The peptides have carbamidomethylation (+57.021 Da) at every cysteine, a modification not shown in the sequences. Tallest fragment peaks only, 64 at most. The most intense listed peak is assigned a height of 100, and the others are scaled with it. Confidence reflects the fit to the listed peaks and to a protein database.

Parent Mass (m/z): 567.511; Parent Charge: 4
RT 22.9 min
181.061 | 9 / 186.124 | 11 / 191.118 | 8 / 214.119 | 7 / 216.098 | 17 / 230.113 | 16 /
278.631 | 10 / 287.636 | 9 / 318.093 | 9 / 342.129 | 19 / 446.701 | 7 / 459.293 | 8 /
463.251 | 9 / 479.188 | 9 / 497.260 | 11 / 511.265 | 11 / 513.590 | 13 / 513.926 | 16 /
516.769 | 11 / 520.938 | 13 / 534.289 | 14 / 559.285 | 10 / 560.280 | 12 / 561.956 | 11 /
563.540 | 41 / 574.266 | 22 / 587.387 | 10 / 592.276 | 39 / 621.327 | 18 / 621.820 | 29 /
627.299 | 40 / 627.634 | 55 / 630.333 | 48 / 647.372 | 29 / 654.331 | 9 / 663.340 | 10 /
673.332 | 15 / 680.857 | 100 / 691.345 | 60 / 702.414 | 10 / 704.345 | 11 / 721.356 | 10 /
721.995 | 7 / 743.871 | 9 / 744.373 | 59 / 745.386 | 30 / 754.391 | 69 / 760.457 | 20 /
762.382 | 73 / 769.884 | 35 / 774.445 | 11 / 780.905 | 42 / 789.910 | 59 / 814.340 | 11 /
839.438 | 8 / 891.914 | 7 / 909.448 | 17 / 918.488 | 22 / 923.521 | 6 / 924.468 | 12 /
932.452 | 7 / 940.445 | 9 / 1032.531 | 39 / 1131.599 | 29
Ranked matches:
* SQGDPEDPHDEHYLLATQSK - 0.99
Modifications: none
Formula: C96H143N27O37
Monoisotopic mass: 2266.0138 Da
Explained intensity: 20%
Bond coverage: 10 of 19
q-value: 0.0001
Labelled peaks: 216.098 -> b_2; 463.251 -> y_4; 513.590 -> y_13(3+); 513.926 -> y_13(3+) isotope; 534.289 -> y_5; 627.299 -> y_16(3+); 627.634 -> y_16(3+) isotope; 647.372 -> y_6; 721.356 -> y_12(2+); 760.457 -> y_7; 769.884 -> y_13(2+); 891.914 -> y_15(2+); 923.521 -> y_8; 940.445 -> y_16(2+)
Probably mixed in: KTCTTVAFTQVNSEDKGALAK/4 at m/z 568.04, with 459.293 -> y_5; 587.387 -> y_6; 592.276 -> b_5; 691.345 -> b_6; 702.414 -> y_7; 762.382 -> b_7; 909.448 -> b_8; 918.488 -> y_9; 1032.531 -> y_10; 1131.599 -> y_11

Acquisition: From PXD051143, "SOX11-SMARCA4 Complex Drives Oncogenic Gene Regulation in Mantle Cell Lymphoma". The biological source of the sample is Homo sapiens. Sample details: strain: JVM2; material: nuclear protein extract; genotype: BioID2 only (control); treatment: doxycycline 0.1 ug/mL and biotin 50 uM; time: 24 h; extract: streptavidin pull-down of biotinylated proteins. Cleavage enzyme: trypsin. Acquisition details: instrument Orbitrap Fusion Lumos, fragmentation HCD.